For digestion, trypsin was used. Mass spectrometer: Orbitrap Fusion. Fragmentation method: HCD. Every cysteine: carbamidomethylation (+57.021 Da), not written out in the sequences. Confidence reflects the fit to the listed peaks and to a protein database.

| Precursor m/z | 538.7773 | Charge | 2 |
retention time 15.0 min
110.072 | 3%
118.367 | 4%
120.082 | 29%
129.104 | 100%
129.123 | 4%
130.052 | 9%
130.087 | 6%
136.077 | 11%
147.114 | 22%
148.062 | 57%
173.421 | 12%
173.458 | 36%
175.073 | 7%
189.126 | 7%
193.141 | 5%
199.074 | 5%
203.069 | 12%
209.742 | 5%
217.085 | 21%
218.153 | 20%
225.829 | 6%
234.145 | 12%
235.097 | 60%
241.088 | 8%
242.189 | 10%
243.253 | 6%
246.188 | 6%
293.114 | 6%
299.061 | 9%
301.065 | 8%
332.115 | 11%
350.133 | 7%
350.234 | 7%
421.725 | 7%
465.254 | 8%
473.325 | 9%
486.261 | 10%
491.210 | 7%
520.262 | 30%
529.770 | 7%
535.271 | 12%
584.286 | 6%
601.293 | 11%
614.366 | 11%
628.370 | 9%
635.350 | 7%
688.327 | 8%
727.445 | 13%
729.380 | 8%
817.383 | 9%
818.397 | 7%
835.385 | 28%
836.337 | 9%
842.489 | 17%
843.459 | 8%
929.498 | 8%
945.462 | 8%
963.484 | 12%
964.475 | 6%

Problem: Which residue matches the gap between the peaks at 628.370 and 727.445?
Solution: For a gap of 99.075, the match is valine (V), with residue mass 99.068.

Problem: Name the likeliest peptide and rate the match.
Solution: LKKEEVDSE (confidence 95%)

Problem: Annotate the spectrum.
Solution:
ion	m/z
y1	148.062
y2	235.097
y7	835.385
y8	963.484
b2	242.189
b5	628.370
b6	727.445
b8	929.498
b8^2	465.254
y1-18	130.052
y2-18	217.085
y3-18	332.115
y8-18	945.462
precursor-18^2	529.770
internal-KEEV	486.261

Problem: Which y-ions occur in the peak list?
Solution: y1, y2, y7 and y8.

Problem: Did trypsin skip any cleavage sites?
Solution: Yes; the enzyme missed 2, after K2 and K3.

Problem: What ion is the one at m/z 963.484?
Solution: The signal at m/z 963.484 is annotated y8: the last 8 residues (KKEEVDSE), charge 1+.